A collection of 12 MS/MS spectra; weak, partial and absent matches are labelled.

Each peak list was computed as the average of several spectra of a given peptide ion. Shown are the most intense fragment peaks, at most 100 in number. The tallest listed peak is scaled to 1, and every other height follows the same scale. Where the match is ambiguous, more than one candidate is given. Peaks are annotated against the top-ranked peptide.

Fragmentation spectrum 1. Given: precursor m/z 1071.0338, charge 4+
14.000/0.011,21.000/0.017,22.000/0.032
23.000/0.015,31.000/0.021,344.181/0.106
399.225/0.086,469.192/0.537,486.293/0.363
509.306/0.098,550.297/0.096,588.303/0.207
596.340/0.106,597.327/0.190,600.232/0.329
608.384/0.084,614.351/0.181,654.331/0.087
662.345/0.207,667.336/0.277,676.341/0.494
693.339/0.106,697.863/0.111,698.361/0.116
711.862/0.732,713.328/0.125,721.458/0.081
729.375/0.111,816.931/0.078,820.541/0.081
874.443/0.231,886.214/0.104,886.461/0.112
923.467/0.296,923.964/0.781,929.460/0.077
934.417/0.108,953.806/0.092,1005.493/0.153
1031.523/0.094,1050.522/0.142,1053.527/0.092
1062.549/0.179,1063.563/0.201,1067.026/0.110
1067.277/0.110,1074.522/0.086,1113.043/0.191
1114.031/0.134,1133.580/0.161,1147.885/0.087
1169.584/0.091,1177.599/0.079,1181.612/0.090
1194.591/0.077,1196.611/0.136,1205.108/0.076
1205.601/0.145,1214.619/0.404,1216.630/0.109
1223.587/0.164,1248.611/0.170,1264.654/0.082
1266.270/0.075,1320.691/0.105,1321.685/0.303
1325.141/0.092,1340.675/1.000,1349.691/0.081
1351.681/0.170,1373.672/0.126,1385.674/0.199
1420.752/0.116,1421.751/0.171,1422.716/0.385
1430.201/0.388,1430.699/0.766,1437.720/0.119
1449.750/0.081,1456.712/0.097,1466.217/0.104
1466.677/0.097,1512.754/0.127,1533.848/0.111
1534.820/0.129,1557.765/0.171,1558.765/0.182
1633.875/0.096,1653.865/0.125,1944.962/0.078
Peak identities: y(4)+ (486.293), y(5)+ (614.351), y(6)+ (729.375), y(9)+ (1062.549), y(10)+ (1133.580), y(11)+ (1248.611), y(12)+ (1385.674), y(12)++ (693.339), y(13)+ (1456.712), y(14)+ (1557.765), y(24)++ (1325.141), y(26)++ (1430.201), y(26)+++ (953.806), b(11)+ (1214.619), b(12)+ (1351.681), b(12)++ (676.341), b(13)+ (1422.716), b(13)++ (711.862), b(15)++ (816.931), b(16)++ (874.443), b(20)++ (1113.043), b(21)++ (1169.584), b(22)++ (1205.108), y(5)-H2O+ (596.340), y(5)-NH3+ (597.327), b(11)-H2O+ (1196.611), b(12)-H2O++ (667.336), y(9)+ isotope (1063.563), b(22)++ isotope (1205.601), y(26)++ isotope (1430.699), y(14)+ isotope (1558.765)
Match: VMEGIRIENATHAPLDFDTNIATTITAHDAGYIDQPLEK
Estimated confidence: firm, 99%
Not ruled out: none in contention
PTMs: none
Formula: C187H294N50O63S
Matched intensity: 46%
Order not fixed by the main ion series: V1-T11, P14-L15, F17-N20, T23-I25, G31-I33, P36-K39

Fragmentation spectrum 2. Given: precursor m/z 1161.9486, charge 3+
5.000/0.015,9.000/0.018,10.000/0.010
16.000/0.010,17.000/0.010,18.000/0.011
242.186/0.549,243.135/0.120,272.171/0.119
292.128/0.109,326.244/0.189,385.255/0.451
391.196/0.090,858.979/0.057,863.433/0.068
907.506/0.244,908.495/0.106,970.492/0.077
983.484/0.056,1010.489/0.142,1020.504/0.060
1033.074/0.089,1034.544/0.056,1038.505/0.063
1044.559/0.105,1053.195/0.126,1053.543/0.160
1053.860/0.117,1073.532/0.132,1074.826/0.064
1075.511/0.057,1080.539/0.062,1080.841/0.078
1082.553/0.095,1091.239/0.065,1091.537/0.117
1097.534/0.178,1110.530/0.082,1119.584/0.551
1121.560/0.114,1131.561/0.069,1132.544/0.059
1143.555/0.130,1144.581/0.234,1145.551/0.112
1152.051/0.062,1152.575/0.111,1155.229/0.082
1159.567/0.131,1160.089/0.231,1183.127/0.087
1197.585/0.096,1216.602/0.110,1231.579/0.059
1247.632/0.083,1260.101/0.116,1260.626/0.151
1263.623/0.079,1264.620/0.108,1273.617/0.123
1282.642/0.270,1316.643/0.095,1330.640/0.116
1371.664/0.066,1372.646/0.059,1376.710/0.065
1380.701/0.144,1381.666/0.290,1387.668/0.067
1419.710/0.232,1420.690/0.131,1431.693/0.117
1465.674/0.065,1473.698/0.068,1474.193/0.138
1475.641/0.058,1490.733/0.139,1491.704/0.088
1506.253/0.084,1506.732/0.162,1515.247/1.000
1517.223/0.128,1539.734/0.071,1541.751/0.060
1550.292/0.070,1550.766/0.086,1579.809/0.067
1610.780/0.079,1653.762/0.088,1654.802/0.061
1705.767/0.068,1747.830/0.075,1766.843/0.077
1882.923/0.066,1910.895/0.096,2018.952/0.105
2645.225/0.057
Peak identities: y(2)+ (272.171), y(3)+ (385.255), y(7)+ (907.506), y(9)+ (1119.584), y(10)+ (1282.642), y(11)+ (1419.710), y(12)+ (1490.733), y(13)+ (1653.762), y(14)+ (1766.843), y(16)+ (2018.952), y(19)++ (1159.567), y(21)++ (1260.626), y(24)++ (1431.693), y(27)++ (1579.809), y(27)+++ (1053.543), y(28)+++ (1091.239), b(3)+ (326.244), b(19)++ (1033.074), b(21)++ (1183.127), b(27)++ (1550.292), y(10)-H2O+ (1264.620), y(12)-NH3+ (1473.698), y(23)-NH3++ (1372.646), y(26)-H2O++ (1506.732), b(27)-NH3++ (1541.751), y(7)+ isotope (908.495), y(27)+++ isotope (1053.860)
Match: VLLKPATQLSN(+0.98)VTVHDLYAHYPDFFIDIPR
Estimated confidence: good, 85%
Not ruled out: none in contention
PTMs: deamidation on N11
Formula: C164H247N39O45
Matched intensity: 35%
Organism: Escherichia coli
Order not fixed by the main ion series: V1-L2, K4-A6, T7-L9, S10-N11, V12-V14, H15-D16, P22-D23, F24-D27, P29-R30

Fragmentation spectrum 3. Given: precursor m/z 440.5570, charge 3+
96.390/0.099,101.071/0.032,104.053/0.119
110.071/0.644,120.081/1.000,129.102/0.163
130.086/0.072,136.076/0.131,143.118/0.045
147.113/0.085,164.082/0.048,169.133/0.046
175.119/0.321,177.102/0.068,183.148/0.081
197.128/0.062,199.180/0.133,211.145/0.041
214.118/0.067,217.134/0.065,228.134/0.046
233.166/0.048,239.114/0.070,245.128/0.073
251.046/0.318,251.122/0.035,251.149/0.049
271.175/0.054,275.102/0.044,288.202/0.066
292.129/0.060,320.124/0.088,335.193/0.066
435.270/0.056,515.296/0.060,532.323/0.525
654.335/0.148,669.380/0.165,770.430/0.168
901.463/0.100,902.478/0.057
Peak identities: y(1)+ (175.119), y(2)+ (288.202), y(3)+ (435.270), y(4)+ (532.323), y(5)+ (669.380), y(5)++ (335.193), y(6)+ (770.430), y(7)+ (901.463), y(2)-NH3+ (271.175), y(4)-NH3+ (515.296), int(PF-CO) (217.134), int(TH) (239.114), int(PF) (245.128), int(N(+0.98)GF) (320.124), imm M (104.053), imm H (110.071), imm F (120.081), y(7)+ isotope (902.478)
Match: VN(+0.98)GFMTHPFLR
Estimated confidence: firm, 99%
Not ruled out: none in contention
PTMs: deamidation on N2
Formula: C61H90N16O15S
Matched intensity: 66%
Order not fixed by the main ion series: V1-F4

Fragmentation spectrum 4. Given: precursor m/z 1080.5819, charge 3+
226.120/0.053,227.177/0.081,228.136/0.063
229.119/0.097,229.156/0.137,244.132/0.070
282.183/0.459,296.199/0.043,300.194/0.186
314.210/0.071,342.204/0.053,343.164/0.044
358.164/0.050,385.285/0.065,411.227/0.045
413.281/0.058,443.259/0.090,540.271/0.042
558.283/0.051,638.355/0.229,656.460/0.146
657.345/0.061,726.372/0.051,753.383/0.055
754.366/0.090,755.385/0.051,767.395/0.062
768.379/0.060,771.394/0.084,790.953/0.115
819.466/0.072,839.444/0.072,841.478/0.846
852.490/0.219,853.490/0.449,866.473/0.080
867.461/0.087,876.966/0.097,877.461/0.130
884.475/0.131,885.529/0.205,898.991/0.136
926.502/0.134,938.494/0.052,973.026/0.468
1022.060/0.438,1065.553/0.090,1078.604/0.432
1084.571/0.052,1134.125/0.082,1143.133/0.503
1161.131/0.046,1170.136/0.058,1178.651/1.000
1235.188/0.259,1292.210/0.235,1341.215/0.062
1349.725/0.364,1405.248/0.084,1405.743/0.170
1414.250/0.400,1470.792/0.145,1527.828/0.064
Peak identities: y(5)+ (656.460), y(7)+ (885.529), y(13)++ (790.953), y(14)++ (841.478), y(15)++ (898.991), y(17)++ (1022.060), y(18)++ (1078.604), y(19)++ (1143.133), y(20)++ (1178.651), y(21)++ (1235.188), y(22)++ (1292.210), y(23)++ (1349.725), y(24)++ (1414.250), y(25)++ (1470.792), b(3)+ (300.194), b(4)+ (413.281), b(6)+ (657.345), b(7)+ (771.394), b(8)+ (884.475), b(10)+ (1084.571), y(19)-H2O++ (1134.125), y(20)-NH3++ (1170.136), y(23)-NH3++ (1341.215), y(24)-H2O++ (1405.248), y(24)-NH3++ (1405.743), b(3)-H2O+ (282.183), b(7)-H2O+ (753.383), b(7)-NH3+ (754.366), b(8)-H2O+ (866.473), b(8)-NH3+ (867.461), b(9)-NH3+ (938.494), a(4)+ (385.285), int(LL) (227.177), int(NL) (228.136), int(SLL-H2O) (296.199), int(SLL) (314.210), int(ELV) (342.204), int(DNL) (343.164), int(LED) (358.164), int(SLLE) (443.259)
Match: VSLLEDNLAELVFDTPLWLADNDRLVLR
Estimated confidence: firm, 99%
Not ruled out: none in contention
PTMs: none
Formula: C147H235N37O45
Matched intensity: 73%
Organism: Escherichia coli
Order not fixed by the main ion series: V1-L3, V12-F13, P16-D21, N22-D23, R24-R28

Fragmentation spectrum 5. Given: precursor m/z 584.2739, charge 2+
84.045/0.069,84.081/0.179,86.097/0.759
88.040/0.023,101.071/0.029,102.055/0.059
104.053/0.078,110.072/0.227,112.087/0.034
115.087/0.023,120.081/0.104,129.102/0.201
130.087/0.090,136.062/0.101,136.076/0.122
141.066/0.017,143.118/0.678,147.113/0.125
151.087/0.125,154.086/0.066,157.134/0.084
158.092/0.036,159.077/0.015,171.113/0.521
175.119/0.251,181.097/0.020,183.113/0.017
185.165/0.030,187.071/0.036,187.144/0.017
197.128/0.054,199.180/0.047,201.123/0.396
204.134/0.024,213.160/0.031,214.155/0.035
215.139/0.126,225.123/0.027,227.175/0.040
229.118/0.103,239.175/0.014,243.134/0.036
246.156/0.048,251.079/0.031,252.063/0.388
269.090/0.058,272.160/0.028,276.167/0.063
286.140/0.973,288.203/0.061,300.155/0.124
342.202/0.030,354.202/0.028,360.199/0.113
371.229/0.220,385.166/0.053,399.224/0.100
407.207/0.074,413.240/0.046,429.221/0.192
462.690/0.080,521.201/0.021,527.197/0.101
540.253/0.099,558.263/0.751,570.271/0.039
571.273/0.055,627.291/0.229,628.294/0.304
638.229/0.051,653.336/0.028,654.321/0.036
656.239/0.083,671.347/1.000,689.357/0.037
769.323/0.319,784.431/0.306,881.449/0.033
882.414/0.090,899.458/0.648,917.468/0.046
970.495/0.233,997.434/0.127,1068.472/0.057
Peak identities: y(1)+ (175.119), y(2)+ (246.156), y(3)+ (360.199), y(4)+ (527.197), y(5)+ (656.239), y(6)+ (769.323), y(6)++ (385.166), y(7)+ (882.414), y(8)+ (997.434), y(9)+ (1068.472), b(2)+ (171.113), b(3)+ (286.140), b(4)+ (399.224), y(1)-NH3+ (158.092), y(4)-H3PO4+ (429.221), y(5)-H3PO4+ (558.263), y(5)-H2O+ (638.229), y(6)-H3PO4+ (671.347), y(7)-H3PO4+ (784.431), y(8)-H3PO4+ (899.458), y(9)-H3PO4+ (970.495), a(2)+ (143.118), a(4)+ (371.229), int(AD-CO) (159.077), int(AD) (187.071), int(IL-CO) (199.180), int(DI-CO) (201.123), int(LE-CO) (215.139), int(LE-H2O) (225.123), int(IL) (227.175), int(DI) (229.118), int(LE) (243.134), int(ADI) (300.155), int(DIL) (342.202), int(ADIL) (413.240), imm E-H2O (84.045), imm L/I (86.097), imm D (88.040), imm E (102.055), imm R-NH3 (112.087)
Match: VADILES(+79.97)NAR
Estimated confidence: firm, 99%
Not ruled out: none in contention
PTMs: phosphorylation on S7
Formula: C45H79N14O20P
Matched intensity: 72%
Organism: Escherichia coli
Order not fixed by the main ion series: none

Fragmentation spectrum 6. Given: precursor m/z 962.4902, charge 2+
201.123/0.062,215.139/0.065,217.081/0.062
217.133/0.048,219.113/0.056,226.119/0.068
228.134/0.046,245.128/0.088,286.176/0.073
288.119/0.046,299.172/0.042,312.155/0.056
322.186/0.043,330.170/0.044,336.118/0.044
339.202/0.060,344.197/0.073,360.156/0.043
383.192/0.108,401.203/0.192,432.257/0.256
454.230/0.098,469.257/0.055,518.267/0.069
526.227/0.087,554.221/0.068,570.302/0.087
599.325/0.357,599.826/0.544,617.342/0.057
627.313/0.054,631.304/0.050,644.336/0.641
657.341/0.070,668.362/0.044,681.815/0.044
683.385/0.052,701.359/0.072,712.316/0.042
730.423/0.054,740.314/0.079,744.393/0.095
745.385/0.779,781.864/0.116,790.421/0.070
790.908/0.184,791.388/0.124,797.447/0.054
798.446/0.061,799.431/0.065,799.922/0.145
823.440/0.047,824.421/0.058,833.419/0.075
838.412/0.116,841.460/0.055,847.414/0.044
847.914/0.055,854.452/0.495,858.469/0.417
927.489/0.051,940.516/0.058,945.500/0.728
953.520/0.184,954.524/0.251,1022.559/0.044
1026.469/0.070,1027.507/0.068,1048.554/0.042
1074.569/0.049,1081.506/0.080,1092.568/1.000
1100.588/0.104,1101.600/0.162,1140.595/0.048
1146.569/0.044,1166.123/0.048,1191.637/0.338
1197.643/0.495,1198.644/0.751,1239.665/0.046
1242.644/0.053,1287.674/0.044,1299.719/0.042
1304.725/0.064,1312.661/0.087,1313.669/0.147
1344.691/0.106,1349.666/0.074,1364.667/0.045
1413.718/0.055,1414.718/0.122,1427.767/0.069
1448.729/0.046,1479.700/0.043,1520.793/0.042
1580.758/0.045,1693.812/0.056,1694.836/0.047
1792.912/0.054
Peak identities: y(10)+ (1048.554), y(13)+ (1349.666), y(14)+ (1448.729), b(2)+ (201.123), y(11)-NH3+ (1146.569), b(3)-H2O+ (330.170), precursor-H2O++ (953.520)
Match: VTFQVDADGLLSVTAMEK
Estimated confidence: tentative, 60%
Not ruled out: none in contention

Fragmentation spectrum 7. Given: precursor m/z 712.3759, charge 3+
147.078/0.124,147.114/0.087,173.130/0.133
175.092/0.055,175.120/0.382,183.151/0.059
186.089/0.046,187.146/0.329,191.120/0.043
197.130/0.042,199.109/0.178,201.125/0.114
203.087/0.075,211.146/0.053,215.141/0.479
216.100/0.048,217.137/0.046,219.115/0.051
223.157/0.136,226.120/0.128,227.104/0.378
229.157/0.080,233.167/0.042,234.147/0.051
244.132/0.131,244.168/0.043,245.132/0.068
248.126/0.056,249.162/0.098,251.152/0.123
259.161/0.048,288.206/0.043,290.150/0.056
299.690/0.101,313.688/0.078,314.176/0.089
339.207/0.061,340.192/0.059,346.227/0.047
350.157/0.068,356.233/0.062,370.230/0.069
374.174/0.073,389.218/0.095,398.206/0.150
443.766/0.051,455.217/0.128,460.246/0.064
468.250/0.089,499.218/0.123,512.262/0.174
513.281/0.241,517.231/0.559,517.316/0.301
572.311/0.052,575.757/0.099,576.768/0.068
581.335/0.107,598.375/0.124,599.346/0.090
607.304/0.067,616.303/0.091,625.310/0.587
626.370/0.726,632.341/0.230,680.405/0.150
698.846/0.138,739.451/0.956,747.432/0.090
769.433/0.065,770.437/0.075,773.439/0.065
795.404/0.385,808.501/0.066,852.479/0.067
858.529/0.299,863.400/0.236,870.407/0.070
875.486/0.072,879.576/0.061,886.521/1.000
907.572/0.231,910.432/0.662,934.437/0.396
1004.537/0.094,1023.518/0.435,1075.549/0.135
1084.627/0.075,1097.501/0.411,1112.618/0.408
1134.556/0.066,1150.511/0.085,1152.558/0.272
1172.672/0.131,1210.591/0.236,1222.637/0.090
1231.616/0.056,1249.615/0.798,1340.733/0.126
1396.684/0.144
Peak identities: y(1)+ (175.120), y(2)+ (290.150), y(3)+ (389.218), y(4)+ (517.316), y(4)++ (259.161), y(5)+ (632.341), y(6)+ (795.404), y(6)++ (398.206), y(7)+ (910.432), y(8)+ (1023.518), y(8)++ (512.262), y(9)+ (1152.558), y(10)+ (1249.615), y(10)++ (625.310), y(11)+ (1396.684), y(11)++ (698.846), b(4)+ (513.281), b(5)+ (626.370), b(5)++ (313.688), b(6)+ (739.451), b(6)++ (370.230), b(7)+ (886.521), b(7)++ (443.766), b(9)+ (1112.618), b(11)+ (1340.733), y(9)-H2O+ (1134.556), y(10)-H2O++ (616.303), a(5)+ (598.375), a(7)+ (858.529), a(9)+ (1084.627), int(PE-CO) (199.109), int(FP-CO) (217.137), int(PE) (227.104), int(DK) (244.132), int(FP) (245.132), int(PEI) (340.192), int(FPE) (374.174), int(PEID) (455.217)
Match: VREQIIFPEIDYDKVDR
Estimated confidence: firm, 99%
Not ruled out: none in contention
PTMs: none
Formula: C96H151N25O30
Matched intensity: 59%
Organism: Escherichia coli
Order not fixed by the main ion series: V1-Q4

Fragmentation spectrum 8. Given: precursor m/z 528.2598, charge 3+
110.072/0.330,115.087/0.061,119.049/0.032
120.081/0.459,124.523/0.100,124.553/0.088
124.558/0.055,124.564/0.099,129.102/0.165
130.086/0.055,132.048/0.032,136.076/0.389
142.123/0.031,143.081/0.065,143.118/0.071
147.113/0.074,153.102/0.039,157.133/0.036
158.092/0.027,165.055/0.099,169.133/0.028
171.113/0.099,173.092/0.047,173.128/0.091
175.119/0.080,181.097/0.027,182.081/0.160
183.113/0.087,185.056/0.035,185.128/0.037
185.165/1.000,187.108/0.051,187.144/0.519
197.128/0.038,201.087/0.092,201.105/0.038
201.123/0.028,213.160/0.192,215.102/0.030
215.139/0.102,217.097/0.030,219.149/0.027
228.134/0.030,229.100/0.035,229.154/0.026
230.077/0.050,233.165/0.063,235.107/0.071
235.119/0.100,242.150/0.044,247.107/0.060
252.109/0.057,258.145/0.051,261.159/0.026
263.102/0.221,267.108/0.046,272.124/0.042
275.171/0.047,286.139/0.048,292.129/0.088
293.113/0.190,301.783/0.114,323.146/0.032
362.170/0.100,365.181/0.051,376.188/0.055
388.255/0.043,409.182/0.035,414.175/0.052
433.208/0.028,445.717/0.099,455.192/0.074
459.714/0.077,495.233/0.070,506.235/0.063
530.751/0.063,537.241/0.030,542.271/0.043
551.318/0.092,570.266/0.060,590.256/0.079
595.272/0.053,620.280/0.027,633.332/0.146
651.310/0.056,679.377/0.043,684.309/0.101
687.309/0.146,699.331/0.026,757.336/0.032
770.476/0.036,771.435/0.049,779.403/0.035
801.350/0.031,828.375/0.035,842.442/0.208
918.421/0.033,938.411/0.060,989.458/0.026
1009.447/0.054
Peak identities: y(1)+ (182.081), y(5)+ (590.256), y(6)+ (687.309), y(7)+ (801.350), y(8)+ (938.411), y(9)+ (1009.447), y(13)+++ (495.233), b(2)+ (213.160), y(2)-H2O+ (293.113), a(2)+ (185.165), int(AAE) (272.124), int(DVA) (286.139), int(AHN) (323.146), int(FDV) (362.170), int(IFD) (376.188), int(HAAE) (409.182), int(FDVA) (433.208), int(PHAAE) (506.235), imm H (110.072), imm F (120.081), imm Y (136.076)
Match: VIFDVAHNPHAAEY
Estimated confidence: firm, 99%
Not ruled out: none in contention
PTMs: none
Formula: C73H103N19O21
Matched intensity: 40%
Organism: Escherichia coli
Order not fixed by the main ion series: F3-V5, H10-E13

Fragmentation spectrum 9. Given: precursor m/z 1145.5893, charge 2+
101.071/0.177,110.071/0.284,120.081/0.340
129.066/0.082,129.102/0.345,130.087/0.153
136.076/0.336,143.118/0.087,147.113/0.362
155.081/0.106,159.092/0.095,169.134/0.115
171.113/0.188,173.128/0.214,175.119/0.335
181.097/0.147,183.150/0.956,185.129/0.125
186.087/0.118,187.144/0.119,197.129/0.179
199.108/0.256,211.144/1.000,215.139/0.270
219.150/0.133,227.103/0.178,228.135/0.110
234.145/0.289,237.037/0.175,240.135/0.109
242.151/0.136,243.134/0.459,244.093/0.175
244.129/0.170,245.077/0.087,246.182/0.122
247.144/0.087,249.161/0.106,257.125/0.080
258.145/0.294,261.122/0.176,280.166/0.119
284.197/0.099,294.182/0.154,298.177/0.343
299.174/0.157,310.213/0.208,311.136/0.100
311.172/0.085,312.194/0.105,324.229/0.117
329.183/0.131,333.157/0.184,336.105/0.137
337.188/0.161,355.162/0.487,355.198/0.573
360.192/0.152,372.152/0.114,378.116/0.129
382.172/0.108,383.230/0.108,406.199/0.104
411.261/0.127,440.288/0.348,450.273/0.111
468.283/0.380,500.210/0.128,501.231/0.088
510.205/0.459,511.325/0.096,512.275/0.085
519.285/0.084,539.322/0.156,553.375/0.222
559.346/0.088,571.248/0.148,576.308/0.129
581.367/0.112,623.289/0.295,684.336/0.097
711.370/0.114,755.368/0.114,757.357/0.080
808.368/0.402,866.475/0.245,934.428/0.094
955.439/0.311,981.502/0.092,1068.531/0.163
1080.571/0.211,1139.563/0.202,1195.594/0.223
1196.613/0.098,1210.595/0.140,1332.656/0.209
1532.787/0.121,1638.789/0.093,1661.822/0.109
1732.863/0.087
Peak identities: y(1)+ (175.119), y(5)+ (519.285), y(8)+ (866.475), y(9)+ (981.502), y(10)+ (1080.571), y(11)+ (1195.594), y(12)+ (1332.656), y(14)+ (1532.787), y(15)+ (1661.822), y(16)+ (1732.863), b(2)+ (247.144), b(11)+ (1210.595), a(2)+ (219.150), imm H (110.071), imm F (120.081), y(11)+ isotope (1196.613)
Match: VFPTLAESLHDVDFTVATTAR
Estimated confidence: good, 90%
Not ruled out: none in contention
PTMs: none
Formula: C103H160N26O33
Matched intensity: 14%
Organism: Escherichia coli
Order not fixed by the main ion series: V1-F2, P3-L5, S8-L9, F14-V16, A17-A20

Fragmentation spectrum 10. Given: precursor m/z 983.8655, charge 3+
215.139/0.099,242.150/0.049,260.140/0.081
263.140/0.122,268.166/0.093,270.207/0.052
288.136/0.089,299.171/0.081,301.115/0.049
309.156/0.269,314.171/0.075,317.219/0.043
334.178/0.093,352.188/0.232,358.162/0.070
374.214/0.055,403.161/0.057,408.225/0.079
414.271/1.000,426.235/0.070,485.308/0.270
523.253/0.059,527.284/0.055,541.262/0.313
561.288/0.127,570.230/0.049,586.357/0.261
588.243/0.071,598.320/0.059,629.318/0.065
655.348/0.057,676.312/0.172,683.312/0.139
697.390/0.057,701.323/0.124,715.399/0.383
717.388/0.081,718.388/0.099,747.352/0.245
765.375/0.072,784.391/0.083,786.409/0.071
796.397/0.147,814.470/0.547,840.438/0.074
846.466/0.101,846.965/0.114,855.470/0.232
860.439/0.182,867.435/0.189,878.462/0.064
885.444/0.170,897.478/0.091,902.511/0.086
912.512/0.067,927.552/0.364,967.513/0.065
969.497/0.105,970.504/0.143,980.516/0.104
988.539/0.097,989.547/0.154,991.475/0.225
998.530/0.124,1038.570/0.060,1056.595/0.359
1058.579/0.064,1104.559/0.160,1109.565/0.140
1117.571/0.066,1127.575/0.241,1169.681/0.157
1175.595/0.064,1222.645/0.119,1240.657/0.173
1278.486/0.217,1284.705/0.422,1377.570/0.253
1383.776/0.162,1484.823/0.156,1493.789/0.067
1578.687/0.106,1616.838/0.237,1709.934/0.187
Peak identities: y(3)+ (317.219), y(4)+ (414.271), y(5)+ (485.308), y(6)+ (586.357), y(7)+ (715.399), y(8)+ (814.470), y(9)+ (927.552), y(10)+ (1056.595), y(11)+ (1169.681), y(12)+ (1284.705), y(13)+ (1383.776), y(14)+ (1484.823), y(16)+ (1709.934), y(16)++ (855.470), b(2)+ (288.136), b(3)+ (403.161), b(5)+ (588.243), b(6)+ (701.323), b(8)+ (885.444), b(9)+ (998.530), b(10)+ (1127.575), b(11)+ (1240.657), y(7)-H2O+ (697.390), y(16)-H2O++ (846.466), y(16)-NH3++ (846.965), b(5)-H2O+ (570.230), b(6)-H2O+ (683.312), b(7)-H2O+ (796.397), b(8)-H2O+ (867.435), b(9)-H2O+ (980.516), b(10)-H2O+ (1109.565), b(11)-H2O+ (1222.645), a(2)+ (260.140), int(QL) (242.150), int(PGI) (268.166), int(GQL) (299.171), int(DGQ) (301.115), int(ALE) (314.171), int(DLE) (358.162), int(PQTV) (426.235), int(PQTVD) (541.262)
Match: TWDGQLLALELPQTVDLEIVETAPGIK
Estimated confidence: firm, 99%
Not ruled out: none in contention
PTMs: none
Formula: C134H217N31O43
Matched intensity: 61%
Organism: Escherichia coli
Order not fixed by the main ion series: T1-W2, G4-Q5, L7-A8, P12-Q13, G25-K27

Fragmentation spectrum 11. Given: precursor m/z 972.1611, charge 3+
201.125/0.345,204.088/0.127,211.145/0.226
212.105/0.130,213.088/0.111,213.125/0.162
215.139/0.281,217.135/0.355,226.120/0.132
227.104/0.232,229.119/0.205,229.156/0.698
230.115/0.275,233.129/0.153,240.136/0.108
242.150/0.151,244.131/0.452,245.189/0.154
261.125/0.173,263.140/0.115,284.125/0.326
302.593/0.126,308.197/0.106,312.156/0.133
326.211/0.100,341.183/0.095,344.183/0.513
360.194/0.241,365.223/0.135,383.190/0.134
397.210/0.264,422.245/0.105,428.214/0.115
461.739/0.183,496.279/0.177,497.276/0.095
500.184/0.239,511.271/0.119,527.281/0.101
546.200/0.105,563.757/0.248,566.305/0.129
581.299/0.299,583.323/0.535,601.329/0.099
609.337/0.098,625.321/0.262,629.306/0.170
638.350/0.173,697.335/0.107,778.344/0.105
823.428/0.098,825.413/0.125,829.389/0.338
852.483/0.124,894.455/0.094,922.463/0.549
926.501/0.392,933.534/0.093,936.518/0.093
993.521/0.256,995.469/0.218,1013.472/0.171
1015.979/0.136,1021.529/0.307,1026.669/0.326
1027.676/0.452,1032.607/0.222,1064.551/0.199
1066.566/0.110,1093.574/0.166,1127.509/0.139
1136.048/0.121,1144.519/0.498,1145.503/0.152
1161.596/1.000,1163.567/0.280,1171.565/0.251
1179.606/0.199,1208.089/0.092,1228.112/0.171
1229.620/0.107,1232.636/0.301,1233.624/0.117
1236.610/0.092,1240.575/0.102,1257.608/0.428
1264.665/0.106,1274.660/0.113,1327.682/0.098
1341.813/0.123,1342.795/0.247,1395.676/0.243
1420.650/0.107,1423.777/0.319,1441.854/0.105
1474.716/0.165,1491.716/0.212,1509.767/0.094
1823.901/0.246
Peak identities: y(2)+ (245.189), y(13)+ (1423.777), b(6)+ (583.323), b(8)+ (829.389), b(10)+ (1013.472), b(11)+ (1144.519), b(12)+ (1257.608), b(13)+ (1420.650), b(14)+ (1491.716), b(6)-NH3+ (566.305), b(7)-NH3+ (697.335), b(10)-H2O+ (995.469), b(11)-NH3+ (1127.509), b(12)-NH3+ (1240.575), b(14)-NH3+ (1474.716), a(12)+ (1229.620), b(11)+ isotope (1145.503)
Match: VALQGNMDPSMLYAPPARIEEEVASIL
Estimated confidence: good, 90%
Not ruled out: none in contention
PTMs: none
Formula: C128H208N32O41S2
Matched intensity: 19%
Order not fixed by the main ion series: V1-N6, M7-D8, P9-S10, P15-S25

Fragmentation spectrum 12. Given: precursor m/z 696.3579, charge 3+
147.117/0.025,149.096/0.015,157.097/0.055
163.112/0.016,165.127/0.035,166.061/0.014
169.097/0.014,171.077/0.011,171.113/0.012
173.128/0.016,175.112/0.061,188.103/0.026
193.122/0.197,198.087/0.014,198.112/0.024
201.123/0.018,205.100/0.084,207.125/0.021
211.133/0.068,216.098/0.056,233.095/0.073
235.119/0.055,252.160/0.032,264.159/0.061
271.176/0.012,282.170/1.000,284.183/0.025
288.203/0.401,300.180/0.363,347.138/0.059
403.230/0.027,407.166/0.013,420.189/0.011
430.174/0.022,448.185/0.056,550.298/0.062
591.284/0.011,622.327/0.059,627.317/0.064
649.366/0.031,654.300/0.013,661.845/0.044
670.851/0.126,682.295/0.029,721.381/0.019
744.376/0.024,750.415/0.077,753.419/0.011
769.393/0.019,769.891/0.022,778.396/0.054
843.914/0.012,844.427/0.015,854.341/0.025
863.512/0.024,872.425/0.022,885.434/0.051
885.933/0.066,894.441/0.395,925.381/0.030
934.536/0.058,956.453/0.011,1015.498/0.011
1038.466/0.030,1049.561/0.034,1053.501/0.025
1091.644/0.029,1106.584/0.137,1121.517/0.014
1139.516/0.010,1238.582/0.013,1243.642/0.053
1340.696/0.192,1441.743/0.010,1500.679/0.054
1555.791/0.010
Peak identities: y(2)+ (288.203), y(3)+ (403.230), y(4)+ (550.298), y(5)+ (649.366), y(6)+ (750.415), y(8)+ (934.536), y(9)+ (1049.561), y(10)+ (1106.584), y(11)+ (1243.642), y(11)++ (622.327), y(12)+ (1340.696), y(12)++ (670.851), y(13)+ (1441.743), y(13)++ (721.381), b(2)+ (171.113), b(8)+ (844.427), b(15)++ (769.393), y(2)-NH3+ (271.176), y(12)-H2O++ (661.845), y(16)-H2O++ (885.933), int(PHGD) (407.166), int(PHGDAI) (591.284), b(15)++ isotope (769.891)
Match: VAKTMN(+0.98)TPHGDAITVFDLR
Estimated confidence: firm, 99%
Not ruled out: none in contention
PTMs: deamidation on N6
Formula: C91H147N25O29S
Matched intensity: 30%
Organism: Escherichia coli
Order not fixed by the main ion series: V1-A2, K3-N6, A12-I13, L18-R19

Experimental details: The sample was taken from Escherichia coli. Tandem mass spectra were obtained by HCD.